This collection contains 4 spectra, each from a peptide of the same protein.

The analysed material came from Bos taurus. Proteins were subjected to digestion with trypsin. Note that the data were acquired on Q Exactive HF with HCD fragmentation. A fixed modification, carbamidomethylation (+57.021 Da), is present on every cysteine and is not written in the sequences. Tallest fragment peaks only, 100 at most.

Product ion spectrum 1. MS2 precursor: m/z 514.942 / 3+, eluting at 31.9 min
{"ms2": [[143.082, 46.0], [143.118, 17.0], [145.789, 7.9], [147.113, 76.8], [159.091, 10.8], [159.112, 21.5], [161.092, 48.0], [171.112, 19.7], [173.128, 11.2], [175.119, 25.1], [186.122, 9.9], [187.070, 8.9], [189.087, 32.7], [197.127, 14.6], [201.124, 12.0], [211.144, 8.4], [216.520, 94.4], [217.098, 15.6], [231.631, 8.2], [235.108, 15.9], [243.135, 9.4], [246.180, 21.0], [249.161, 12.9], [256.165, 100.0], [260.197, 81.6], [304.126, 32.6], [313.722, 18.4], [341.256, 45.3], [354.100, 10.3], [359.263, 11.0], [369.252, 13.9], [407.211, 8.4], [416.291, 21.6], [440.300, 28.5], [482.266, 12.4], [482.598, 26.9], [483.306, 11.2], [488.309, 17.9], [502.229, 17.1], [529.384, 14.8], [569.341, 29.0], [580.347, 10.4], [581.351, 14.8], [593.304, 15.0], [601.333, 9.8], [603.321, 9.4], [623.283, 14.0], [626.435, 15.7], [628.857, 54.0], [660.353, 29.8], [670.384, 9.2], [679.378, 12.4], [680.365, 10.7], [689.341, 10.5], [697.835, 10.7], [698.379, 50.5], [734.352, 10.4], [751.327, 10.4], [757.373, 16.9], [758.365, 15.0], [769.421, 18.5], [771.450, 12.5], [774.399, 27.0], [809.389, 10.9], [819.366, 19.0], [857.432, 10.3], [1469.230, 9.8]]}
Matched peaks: 147.113 (y1 +K) | 246.180 (y2 +V) | 488.309 (y4 +LE) | 660.353 (y6 +GD) | 774.399 (y7 +N) | 440.300 (b4) | 569.341 (b5 +E) | 698.379 (b6 +E) | 769.421 (b7 +A) | 757.373 (y7-NH3) | 680.365 (b6-H2O) | 670.384 (a6)
Rank 1: VRALEEANGDLEVK
Certainty: 0.99

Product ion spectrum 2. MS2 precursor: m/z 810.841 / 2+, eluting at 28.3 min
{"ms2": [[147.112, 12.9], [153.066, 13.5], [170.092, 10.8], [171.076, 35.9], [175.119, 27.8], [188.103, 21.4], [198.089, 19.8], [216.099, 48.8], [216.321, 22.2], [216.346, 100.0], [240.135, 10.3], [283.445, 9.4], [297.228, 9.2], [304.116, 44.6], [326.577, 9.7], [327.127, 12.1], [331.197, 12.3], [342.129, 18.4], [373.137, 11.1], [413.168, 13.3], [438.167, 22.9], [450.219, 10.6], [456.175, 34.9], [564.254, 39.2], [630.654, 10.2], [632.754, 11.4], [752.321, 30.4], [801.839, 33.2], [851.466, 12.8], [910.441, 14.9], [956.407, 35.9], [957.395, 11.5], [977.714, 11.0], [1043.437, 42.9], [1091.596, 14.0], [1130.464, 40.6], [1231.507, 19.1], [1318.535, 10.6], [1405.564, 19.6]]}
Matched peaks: 175.119 (y1 +R) | 450.219 (y4 +GSM) | 564.254 (y6 +GG) | 752.321 (y8 +GM) | 956.407 (y10 +FG) | 1043.437 (y11 +S) | 1130.464 (y12 +S) | 1231.507 (y13 +T) | 1318.535 (y14 +S) | 1405.564 (y15 +S) | 216.099 (b2 +QS) | 198.089 (b2-H2O) | 373.137 (b4-NH3) | 188.103 (a2) | 801.839 (parent-H2O²⁺)
Rank 1: QSSSTSSFGGMGGGSMR
Certainty: 0.99

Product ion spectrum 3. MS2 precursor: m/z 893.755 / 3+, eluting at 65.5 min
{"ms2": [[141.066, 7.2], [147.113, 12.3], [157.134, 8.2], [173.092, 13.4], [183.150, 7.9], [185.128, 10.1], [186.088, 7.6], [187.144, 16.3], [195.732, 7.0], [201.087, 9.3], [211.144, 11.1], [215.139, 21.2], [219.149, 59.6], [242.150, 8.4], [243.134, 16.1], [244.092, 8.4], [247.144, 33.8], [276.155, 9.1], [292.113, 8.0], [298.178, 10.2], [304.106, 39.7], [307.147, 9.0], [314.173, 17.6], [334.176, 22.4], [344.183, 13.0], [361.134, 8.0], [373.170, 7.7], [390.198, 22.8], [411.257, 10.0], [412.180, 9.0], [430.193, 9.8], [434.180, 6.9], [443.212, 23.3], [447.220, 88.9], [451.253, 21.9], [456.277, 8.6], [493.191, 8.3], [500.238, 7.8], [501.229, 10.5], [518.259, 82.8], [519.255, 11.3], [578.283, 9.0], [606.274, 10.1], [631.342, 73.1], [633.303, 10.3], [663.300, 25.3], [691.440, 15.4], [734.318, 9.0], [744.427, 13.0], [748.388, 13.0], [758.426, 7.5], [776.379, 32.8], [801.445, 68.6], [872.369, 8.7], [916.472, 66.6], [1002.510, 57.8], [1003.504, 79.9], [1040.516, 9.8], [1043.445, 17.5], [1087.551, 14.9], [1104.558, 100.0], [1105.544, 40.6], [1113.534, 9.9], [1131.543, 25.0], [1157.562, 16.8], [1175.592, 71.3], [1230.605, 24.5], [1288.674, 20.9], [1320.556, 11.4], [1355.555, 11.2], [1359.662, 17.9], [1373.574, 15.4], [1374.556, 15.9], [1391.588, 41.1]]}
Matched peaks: 147.113 (y1 +K) | 276.155 (y2 +E) | 390.198 (y3 +N) | 447.220 (y4 +G) | 518.259 (y5 +A) | 631.342 (y6 +L) | 744.427 (y7 +L) | 801.445 (y8 +G) | 916.472 (y9 +D) | 1003.504 (y10 +S) | 1104.558 (y11 +T) | 1175.592 (y12 +A) | 1288.674 (y13 +L) | 247.144 (b2 +FV) | 334.176 (b3 +S) | 1043.445 (b12) | 1320.556 (b15 +YGG) | 1391.588 (b16 +A) | 373.170 (y3-NH3) | 430.193 (y4-NH3) | 501.229 (y5-NH3) | 1373.574 (b16-H2O) | 219.149 (a2) | 157.134 (internal-AL-CO) | 173.092 (internal-AT) | 185.128 (internal-AL) | 186.088 (internal-GGA) | 242.150 (internal-GAL) | 244.092 (internal-NE) | 361.134 (internal-TSDG)
Rank 1: FVSSSSGGYGGGYGGALATSDGLLAGNEK
Certainty: 0.99

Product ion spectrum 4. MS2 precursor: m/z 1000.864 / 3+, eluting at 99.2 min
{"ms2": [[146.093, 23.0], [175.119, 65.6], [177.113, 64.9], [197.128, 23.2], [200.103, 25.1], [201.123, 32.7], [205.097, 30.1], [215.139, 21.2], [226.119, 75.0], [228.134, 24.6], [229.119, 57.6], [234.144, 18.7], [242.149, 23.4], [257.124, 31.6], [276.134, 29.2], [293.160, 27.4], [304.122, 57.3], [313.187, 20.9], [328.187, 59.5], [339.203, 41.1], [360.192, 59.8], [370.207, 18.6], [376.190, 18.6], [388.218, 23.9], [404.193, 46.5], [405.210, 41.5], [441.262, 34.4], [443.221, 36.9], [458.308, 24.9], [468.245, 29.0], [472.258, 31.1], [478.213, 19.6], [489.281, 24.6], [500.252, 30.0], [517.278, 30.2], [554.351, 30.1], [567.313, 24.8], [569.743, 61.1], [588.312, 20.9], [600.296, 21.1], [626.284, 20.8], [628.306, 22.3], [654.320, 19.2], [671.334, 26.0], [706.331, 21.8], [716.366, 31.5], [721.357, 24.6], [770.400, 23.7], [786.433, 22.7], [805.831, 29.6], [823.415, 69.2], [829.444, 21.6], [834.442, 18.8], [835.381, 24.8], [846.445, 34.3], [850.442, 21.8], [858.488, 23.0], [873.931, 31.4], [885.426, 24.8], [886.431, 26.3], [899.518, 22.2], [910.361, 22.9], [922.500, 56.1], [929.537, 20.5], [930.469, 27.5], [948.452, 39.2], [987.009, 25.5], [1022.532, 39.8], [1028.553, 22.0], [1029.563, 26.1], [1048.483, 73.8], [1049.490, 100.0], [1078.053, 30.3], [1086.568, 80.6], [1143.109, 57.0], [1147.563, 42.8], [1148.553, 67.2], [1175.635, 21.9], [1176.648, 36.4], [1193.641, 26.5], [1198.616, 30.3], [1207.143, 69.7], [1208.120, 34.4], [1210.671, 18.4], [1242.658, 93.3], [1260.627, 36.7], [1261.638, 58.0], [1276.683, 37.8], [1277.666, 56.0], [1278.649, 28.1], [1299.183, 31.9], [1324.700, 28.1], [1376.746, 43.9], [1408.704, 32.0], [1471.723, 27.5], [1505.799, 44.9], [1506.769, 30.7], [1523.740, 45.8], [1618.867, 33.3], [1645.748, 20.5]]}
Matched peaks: 175.119 (y1 +R) | 405.210 (y3 +TE) | 846.445 (y7) | 1048.483 (y9 +SD) | 873.931 (y16²⁺) | 930.469 (y17²⁺ +I) | 987.009 (y18²⁺ +L) | 1022.532 (y19²⁺ +A) | 1086.568 (y20²⁺ +Q) | 1143.109 (y21²⁺ +I) | 1207.143 (y22²⁺ +Q) | 1242.658 (y23²⁺ +A) | 1299.183 (y24²⁺ +L) | 205.097 (b2 +FG) | 276.134 (b3 +A) | 404.193 (b4 +Q) | 517.278 (b5 +L) | 588.312 (b6 +A) | 716.366 (b7 +Q) | 829.444 (b8 +I) | 1028.553 (b10 +QA) | 1471.723 (y13-H2O) | 1078.053 (y20-NH3²⁺) | 1198.616 (y22-NH3²⁺) | 500.252 (b5-NH3) | 489.281 (a5) | 257.124 (internal-GAQ) | 313.187 (internal-AQL) | 370.207 (internal-QIQ) | 1029.563 (b10 isotope)
Rank 1: FGAQLAQIQALISGIEAQLSDVRADTER
Certainty: 0.99

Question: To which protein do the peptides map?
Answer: Keratin, type I cytoskeletal 19 (KRT19, P08728).

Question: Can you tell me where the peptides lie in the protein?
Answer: QSSSTSSFGGMGGGSMR (8-24), FVSSSSGGYGGGYGGALATSDGLLAGNEK (52-80), VRALEEANGDLEVK (97-110), FGAQLAQIQALISGIEAQLSDVRADTER (330-357).

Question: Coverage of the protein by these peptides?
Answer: 22% (88 of 399 residues).